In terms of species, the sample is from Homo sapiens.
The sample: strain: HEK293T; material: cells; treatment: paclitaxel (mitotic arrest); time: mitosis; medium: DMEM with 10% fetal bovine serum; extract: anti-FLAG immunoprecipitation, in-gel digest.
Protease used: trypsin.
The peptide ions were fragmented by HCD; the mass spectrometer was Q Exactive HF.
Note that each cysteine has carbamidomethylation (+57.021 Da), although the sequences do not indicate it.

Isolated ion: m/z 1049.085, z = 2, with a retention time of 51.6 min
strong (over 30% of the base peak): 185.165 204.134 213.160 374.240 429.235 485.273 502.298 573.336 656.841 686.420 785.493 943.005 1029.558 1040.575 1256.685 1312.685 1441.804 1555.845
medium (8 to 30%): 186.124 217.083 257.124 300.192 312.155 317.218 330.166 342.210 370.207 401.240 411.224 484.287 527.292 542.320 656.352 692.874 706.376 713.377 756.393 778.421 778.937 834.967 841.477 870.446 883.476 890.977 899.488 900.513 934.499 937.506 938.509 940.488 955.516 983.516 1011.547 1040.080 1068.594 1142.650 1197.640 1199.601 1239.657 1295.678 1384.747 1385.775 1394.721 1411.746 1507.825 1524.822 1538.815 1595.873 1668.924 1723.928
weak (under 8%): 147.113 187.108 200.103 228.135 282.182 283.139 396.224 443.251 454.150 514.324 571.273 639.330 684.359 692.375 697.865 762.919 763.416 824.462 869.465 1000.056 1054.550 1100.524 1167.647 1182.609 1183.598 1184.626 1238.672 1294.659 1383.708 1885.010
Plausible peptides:
  VISELNGKNIEDVIAQGIGK | almost certain
Elemental formula: C91H157N25O31
Calculated mass: 2096.1477 Da
Intensity explained: 82%
Source protein: Large ribosomal subunit protein P2 (RPLP2, P05387)
Taxon: Homo sapiens
Order not shown by the fragments: V1-I2
What each peak is: [(147.113, "y1"), (204.134, "y2"), (317.218, "y3"), (374.240, "y4"), (502.298, "y5"), (573.336, "y6"), (686.420, "y7"), (785.493, "y8"), (900.513, "y9"), (1029.558, "y10"), (1142.650, "y11"), (1256.685, "y12"), (1441.804, "y14"), (1555.845, "y15"), (778.421, "y15^2"), (1668.924, "y16"), (834.967, "y16^2"), (899.488, "y17^2"), (1885.010, "y18"), (943.005, "y18^2"), (213.160, "b2"), (300.192, "b3"), (429.235, "b4"), (542.320, "b5"), (713.377, "b7"), (841.477, "b8"), (955.516, "b9"), (1197.640, "b11"), (1312.685, "b12"), (656.841, "b12^2"), (1411.746, "b13"), (706.376, "b13^2"), (1524.822, "b14"), (762.919, "b14^2"), (1595.873, "b15"), (1723.928, "b16"), (890.977, "b17^2"), (186.124, "y2-H2O"), (187.108, "y2-NH3"), (485.273, "y5-NH3"), (1011.547, "y10-H2O"), (1238.672, "y12-H2O"), (1239.657, "y12-NH3"), (1538.815, "y15-NH3"), (934.499, "y18-NH3^2"), (282.182, "b3-H2O"), (411.224, "b4-H2O"), (639.330, "b6-NH3"), (937.506, "b9-H2O"), (1294.659, "b12-H2O"), (1394.721, "b13-NH3"), (697.865, "b13-NH3^2"), (185.165, "a2"), (401.240, "a4"), (514.324, "a5"), (1040.080, "precursor-H2O^2"), (1040.575, "precursor-NH3^2"), (200.103, "int(AQ)"), (217.083, "int(SE)"), (228.135, "int(LN)"), (257.124, "int(AQG)"), (312.155, "int(ISE-H2O)"), (330.166, "int(ISE)"), (370.207, "int(IAQG)"), (443.251, "int(ISEL)"), (763.416, "b14^2 13C")]